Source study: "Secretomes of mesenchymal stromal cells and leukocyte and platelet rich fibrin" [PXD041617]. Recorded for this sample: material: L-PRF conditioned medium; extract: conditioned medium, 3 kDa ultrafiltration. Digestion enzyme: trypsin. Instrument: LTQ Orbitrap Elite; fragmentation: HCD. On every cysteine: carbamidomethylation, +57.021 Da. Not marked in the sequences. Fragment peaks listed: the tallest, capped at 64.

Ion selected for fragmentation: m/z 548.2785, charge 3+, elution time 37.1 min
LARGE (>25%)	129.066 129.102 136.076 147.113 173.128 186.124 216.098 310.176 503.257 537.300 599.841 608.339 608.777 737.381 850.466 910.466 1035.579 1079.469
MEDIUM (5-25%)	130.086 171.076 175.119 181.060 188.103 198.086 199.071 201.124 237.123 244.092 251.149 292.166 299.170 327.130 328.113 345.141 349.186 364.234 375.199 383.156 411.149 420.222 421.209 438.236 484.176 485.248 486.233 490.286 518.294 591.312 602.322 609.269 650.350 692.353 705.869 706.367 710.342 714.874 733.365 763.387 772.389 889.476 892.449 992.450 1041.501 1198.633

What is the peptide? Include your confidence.
1. TVILHSGSDMVQAER (confidence 99%)

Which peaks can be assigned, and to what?
  173.128 a2+
  175.119 y1+
  188.103 y3++
  201.124 b2+
  299.170 internal-VQA
  364.234 internal-ILH
  375.199 y3+
  485.248 y4-H2O+
  486.233 y4-NH3+
  503.257 y4+
  602.322 y5+
  608.777 y11++
  733.365 y6+
  892.449 b9-H2O+
  910.466 b9+
  992.450 y9+
  1041.501 b10+
  1079.469 y10+

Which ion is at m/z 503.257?
Peak m/z 503.257 -> y4+: the last 4 residues (QAER), charge 1+.